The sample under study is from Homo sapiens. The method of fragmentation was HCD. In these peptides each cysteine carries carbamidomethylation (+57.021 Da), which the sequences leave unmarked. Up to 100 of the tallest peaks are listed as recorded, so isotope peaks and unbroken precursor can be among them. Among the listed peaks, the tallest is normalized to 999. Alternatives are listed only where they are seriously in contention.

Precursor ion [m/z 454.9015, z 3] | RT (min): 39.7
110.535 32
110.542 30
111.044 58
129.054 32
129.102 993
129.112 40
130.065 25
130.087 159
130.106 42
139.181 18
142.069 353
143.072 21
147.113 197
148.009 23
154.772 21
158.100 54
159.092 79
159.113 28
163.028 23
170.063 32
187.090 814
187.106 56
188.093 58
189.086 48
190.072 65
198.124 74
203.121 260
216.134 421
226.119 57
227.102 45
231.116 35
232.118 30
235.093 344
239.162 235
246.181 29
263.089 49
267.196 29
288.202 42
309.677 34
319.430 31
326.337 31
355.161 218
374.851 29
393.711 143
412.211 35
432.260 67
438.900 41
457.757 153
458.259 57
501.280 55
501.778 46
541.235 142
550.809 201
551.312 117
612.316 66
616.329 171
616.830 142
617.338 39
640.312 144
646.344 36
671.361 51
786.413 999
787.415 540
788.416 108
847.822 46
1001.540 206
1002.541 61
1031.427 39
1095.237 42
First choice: MMVSKPEQWVK
Estimated confidence: near certain, 99%
Chemical formula: C61H99N15O16S2; Precursor error: -0.7 ppm; Explained intensity: 58%; Backbone bonds with an ion: 8 of 10; Observed mass: 1361.683 Da; Order not shown by the fragments: P6-Q8
Interpreted peaks: {"129.102": "y1-H2O", "130.087": "y1-NH3", "147.113": "y1", "159.092": "imm W", "235.093": "a2", "246.181": "y2", "263.089": "b2", "355.161": "PEQ internal", "393.711": "y6²⁺", "432.260": "y3", "457.757": "y7²⁺", "458.259": "y7²⁺ iso1", "501.280": "y8²⁺", "501.778": "y8²⁺ iso1", "550.809": "y9²⁺", "551.312": "y9²⁺ iso1", "616.329": "y10²⁺", "616.830": "y10²⁺ iso1", "640.312": "PEQWV internal", "786.413": "y6", "787.415": "y6 iso1", "788.416": "y6 iso2", "1001.540": "y8", "1002.541": "y8 iso1"}